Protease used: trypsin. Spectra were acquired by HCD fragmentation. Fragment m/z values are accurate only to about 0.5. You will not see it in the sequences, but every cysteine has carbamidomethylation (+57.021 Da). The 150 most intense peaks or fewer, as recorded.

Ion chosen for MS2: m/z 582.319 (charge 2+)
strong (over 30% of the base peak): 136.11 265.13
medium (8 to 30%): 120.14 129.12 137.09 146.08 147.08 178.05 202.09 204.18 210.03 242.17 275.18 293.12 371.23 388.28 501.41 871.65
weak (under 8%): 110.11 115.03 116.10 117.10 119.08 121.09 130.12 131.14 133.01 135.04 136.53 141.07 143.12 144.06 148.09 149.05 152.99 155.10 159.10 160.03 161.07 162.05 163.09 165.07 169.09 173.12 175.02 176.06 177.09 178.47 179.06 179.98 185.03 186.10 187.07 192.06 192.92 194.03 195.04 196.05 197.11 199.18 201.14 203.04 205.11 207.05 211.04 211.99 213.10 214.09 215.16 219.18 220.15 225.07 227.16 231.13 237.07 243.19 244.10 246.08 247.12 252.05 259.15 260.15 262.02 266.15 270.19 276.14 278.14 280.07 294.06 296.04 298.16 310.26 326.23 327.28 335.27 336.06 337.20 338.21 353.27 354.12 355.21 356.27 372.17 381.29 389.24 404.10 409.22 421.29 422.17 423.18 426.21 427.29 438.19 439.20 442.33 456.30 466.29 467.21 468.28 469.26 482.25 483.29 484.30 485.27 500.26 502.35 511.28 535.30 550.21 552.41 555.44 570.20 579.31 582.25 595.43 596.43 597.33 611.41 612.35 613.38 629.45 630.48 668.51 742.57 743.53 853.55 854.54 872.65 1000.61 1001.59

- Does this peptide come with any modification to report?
  The answer is no.

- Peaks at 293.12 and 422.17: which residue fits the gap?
  Between the peaks lies a gap of 129.05, matching glutamate (E), for which the residue mass is 129.04.

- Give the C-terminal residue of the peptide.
  Lysine, i.e. K.

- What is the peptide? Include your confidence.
  YEELQILAGK [99%]

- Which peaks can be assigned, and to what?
  y1-18 (129.12), y1 (147.08), y2-18 (186.10), y2 (204.18), a2 (265.13), y3 (275.18), b2 (293.12), y4-17 (371.23), y4 (388.28), y4+i (389.24), b3 (422.17), b3+i (423.18), y5-17 (484.30), y5-17+i (485.27), y5 (501.41), y5+i (502.35), y6-17 (612.35), y6 (629.45), y6+i (630.48), y7 (742.57), y7+i (743.53), y8 (871.65), y8+i (872.65)

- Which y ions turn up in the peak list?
  y1, y2, y3, y4, y5, y6, y7 and y8.